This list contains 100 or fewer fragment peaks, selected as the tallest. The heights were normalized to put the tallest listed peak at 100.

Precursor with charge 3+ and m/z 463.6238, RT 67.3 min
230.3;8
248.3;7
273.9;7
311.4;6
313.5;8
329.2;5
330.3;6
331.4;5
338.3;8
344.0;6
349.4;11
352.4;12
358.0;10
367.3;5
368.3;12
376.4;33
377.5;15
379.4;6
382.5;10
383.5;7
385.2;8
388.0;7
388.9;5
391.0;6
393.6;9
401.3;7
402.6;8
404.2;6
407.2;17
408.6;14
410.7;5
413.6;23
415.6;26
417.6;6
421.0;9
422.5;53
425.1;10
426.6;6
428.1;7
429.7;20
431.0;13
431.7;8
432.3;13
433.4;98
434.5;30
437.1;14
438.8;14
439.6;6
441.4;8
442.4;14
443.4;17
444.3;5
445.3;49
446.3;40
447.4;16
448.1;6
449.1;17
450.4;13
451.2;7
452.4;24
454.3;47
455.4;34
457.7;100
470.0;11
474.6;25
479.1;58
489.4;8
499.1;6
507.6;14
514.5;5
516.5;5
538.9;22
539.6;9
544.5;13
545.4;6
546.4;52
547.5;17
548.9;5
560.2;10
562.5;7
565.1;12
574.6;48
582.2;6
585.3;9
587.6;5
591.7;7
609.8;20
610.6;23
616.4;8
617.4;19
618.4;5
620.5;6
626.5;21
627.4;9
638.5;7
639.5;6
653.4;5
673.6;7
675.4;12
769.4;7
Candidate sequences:
1) AVGK[+229.1629]EELGK[+229.1629], 75%
Peak annotations: b5^2 = 358.0; y1 = 376.4; b6^2 = 422.5; y2 = 433.4; y2 isotope = 434.5; precursor-H2O^3 = 457.7; b7^2 = 479.1; b8^2 = 507.6; y3 = 546.4; y3 isotope = 547.5; b4 = 585.3; y4 = 675.4

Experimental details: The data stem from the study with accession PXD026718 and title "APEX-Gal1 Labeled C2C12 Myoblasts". Source species: Mus musculus. Lysate methanol-precipitated, dissolved in urea, reduced with TCEP, alkylated with iodoacetamide, biotinylated proteins enriched on streptavidin beads, trypsin digested, TMT labeled and pooled; EASY PepMap RSLC C18 nanoLC on Orbitrap Fusion Tribrid. The protease used was trypsin. Tandem mass spectra were obtained on Orbitrap Fusion by means of CID fragmentation. Fragment tolerance: 0.5 m/z.